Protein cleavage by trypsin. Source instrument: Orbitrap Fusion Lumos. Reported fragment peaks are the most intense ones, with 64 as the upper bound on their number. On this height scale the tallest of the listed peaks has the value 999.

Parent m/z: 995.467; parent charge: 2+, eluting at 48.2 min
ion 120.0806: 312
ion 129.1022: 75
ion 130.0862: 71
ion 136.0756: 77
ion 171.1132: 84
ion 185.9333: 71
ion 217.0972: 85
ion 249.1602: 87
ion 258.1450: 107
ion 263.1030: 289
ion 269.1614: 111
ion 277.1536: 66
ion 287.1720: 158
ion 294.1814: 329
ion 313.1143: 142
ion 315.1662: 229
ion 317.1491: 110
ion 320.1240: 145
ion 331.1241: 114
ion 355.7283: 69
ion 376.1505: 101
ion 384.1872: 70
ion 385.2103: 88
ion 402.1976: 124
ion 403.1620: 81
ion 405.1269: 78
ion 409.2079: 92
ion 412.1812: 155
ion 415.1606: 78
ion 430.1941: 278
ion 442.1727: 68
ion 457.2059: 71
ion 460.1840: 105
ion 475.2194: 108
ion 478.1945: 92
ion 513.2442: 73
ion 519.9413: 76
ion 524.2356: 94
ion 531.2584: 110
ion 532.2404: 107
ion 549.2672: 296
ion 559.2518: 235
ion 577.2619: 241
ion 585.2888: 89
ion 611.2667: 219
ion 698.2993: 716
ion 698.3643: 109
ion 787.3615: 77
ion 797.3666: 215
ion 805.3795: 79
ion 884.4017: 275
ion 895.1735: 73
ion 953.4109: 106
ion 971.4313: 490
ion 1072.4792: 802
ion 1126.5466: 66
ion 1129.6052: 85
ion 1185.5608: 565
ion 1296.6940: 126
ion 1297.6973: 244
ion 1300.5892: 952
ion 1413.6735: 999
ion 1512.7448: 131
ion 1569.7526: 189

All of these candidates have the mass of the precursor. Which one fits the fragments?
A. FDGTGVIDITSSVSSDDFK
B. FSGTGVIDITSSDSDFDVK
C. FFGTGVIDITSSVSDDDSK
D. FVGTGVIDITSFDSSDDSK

A.

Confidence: near certain
Peak labels: 120.0806: imm F, 129.1022: y1-H2O, 130.0862: y1-NH3, 258.1450: int TGV, 263.1030: b2, 277.1536: y2-NH3, 294.1814: y2, 315.1662: int GTGV, 320.1240: b3, 331.1241: int DGTG, 385.2103: int GVID, 403.1620: b4-H2O, 405.1269: int SSDD, 409.2079: y3, 460.1840: b5-H2O, 478.1945: b5, 524.2356: y4, 549.2672: a6, 559.2518: b6-H2O, 577.2619: b6, 611.2667: y5, 698.2993: y6, 787.3615: b8-H2O, 797.3666: y7, 805.3795: b8, 884.4017: y8, 971.4313: y9, 1072.4792: y10, 1185.5608: y11, 1300.5892: y12, 1413.6735: y13, 1512.7448: y14, 1569.7526: y15